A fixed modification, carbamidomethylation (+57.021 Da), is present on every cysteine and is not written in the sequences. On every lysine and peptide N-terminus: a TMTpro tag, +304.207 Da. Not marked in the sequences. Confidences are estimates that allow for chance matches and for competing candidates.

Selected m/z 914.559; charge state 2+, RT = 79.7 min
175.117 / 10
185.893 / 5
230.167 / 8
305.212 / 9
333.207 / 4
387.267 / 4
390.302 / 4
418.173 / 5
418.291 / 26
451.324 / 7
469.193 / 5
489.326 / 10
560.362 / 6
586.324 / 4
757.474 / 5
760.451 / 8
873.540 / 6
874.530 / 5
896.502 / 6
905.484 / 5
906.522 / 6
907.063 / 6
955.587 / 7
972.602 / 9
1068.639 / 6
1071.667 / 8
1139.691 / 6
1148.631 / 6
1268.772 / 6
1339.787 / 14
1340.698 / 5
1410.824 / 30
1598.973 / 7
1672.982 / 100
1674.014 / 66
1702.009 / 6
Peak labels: 175.117: y1; 305.212: intact tag; 387.267: y3; 390.302: a1; 418.291: b1; 489.326: b2; 560.362: b3; 760.451: b5; 873.540: b6; 955.587: y8; 972.602: b7; 1071.667: b8; 1139.691: y10; 1268.772: y11; 1339.787: y12; 1410.824: y13
Best match: IAAEALVVLQELVR
Confidence: confident, 99%
Formula: C77[13C]7H147N19[15N]2O23; Theoretical neutral mass: 1827.1154 Da; Share of listed intensity explained: 38%; Backbone bonds with an ion: 10 of 13; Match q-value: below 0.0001; Protein's organism: Homo sapiens

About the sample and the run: The study covers Homo sapiens and Bos taurus. Experimental condition: strain: Expi293; material: cell line tryptic peptides; treatment: Tris quench. Protease used: trypsin. Mass spectrometer: Orbitrap Ascend. Fragmentation method: HCD.